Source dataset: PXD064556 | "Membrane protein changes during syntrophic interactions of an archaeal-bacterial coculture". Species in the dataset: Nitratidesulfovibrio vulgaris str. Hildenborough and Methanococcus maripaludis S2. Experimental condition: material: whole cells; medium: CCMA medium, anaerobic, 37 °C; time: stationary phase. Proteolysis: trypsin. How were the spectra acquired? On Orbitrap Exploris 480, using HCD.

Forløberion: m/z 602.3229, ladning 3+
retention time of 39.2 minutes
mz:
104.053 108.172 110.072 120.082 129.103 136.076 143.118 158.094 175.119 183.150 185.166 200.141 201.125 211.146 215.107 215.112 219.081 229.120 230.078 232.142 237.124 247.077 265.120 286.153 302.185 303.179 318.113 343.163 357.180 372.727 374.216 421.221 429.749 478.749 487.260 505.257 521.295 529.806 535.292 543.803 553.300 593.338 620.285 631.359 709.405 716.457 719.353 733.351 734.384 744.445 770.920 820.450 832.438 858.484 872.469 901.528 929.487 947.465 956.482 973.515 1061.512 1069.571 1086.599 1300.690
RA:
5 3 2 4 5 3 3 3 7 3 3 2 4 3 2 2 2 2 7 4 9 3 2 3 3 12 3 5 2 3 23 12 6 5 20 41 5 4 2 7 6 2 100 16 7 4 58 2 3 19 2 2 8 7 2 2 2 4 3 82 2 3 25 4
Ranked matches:
  TYRPLLNDLVDMAAGR, very strong
Modifications: none
Chemical formula: C78H129N23O24S
Share of listed intensity explained: 90%
Species: Nitratidesulfovibrio vulgaris
Annotation: y1 at 175.119, y2 at 232.142, y3 at 303.179, y4 at 374.216, y5 at 505.257, y6 at 620.285, y7 at 719.353, y8 at 832.438, y9 at 947.465, y10 at 1061.512, y14^2 at 770.920, b2 at 265.120, b3 at 421.221, b5 at 631.359, b6 at 744.445, b6^2 at 372.727, b7 at 858.484, b7^2 at 429.749, b8 at 973.515, b8^2 at 487.260, b9 at 1086.599, b9^2 at 543.803, b10^2 at 593.338, b11 at 1300.690, y1-NH3 at 158.094, y2-NH3 at 215.112, y3-NH3 at 286.153, b8-NH3 at 956.482, b8-NH3^2 at 478.749, b9-NH3 at 1069.571, b9-NH3^2 at 535.292, a2 at 237.124, PL-CO internal at 183.150, DL-CO internal at 201.125, PL internal at 211.146, DM-CO internal at 219.081, DL internal at 229.120, ND internal at 230.078, DM internal at 247.077, DMA internal at 318.113, LND internal at 343.163, PLLND internal at 553.300, imm. M at 104.053, imm. Y at 136.076